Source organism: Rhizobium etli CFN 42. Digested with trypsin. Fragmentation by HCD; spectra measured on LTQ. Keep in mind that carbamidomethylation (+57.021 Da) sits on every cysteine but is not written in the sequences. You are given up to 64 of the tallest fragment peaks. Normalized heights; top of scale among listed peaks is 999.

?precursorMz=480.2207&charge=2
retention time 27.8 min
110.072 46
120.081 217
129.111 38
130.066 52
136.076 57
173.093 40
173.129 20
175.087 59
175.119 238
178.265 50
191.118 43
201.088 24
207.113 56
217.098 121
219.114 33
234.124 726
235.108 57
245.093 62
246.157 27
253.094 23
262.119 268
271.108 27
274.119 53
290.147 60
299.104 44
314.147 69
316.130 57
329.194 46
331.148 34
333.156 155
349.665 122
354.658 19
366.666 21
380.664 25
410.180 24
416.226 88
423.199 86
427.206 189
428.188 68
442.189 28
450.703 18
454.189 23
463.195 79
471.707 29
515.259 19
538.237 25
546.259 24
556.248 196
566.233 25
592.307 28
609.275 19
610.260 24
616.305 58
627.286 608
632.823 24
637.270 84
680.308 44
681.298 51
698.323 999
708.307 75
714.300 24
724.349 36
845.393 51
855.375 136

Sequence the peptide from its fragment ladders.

The precursor ion (m/z 480.2207, charge 2+) has a neutral mass of 958.427 Da.

For the y series, read from the C-terminus and start from water plus a proton (19.018):
y1 175.119: +156.101 = R
y2 290.147: +115.028 = D
y3 427.206: +137.059 = H
y4 556.248: +129.042 = E
y5 627.286: +71.038 = A
y6 698.323: +71.037 = A
y7 845.393: +147.070 = F
Delta mass, final y ion to intact peptide (MH+): 114.04 = N

b ladder as read from the N-terminus, with a proton (1.007) as the base:
b2 262.119: +261.112 = a gap that may be F + N (this step gives no order)
b3 333.156: +71.037 = A

The spectrum matches NFAAEHDR, whose calculated mass is 958.426 Da.

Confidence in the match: firm
Annotation: 175.119 [y1], 290.147 [y2], 427.206 [y3], 556.248 [y4], 627.286 [y5], 314.147 [y5²⁺], 698.323 [y6], 349.665 [y6²⁺], 845.393 [y7], 423.199 [y7²⁺], 262.119 [b2], 333.156 [b3], 410.180 [y3-NH3], 538.237 [y4-H2O], 609.275 [y5-H2O], 610.260 [y5-NH3], 680.308 [y6-H2O], 681.298 [y6-NH3], 245.093 [b2-NH3], 316.130 [b3-NH3], 234.124 [a2], 471.707 [precursor-NH3²⁺], 173.093 [int. AE-CO], 191.118 [int. FA-CO], 201.088 [int. AE], 219.114 [int. FA], 253.094 [int. HD], 110.072 [immonium H], 120.081 [immonium F]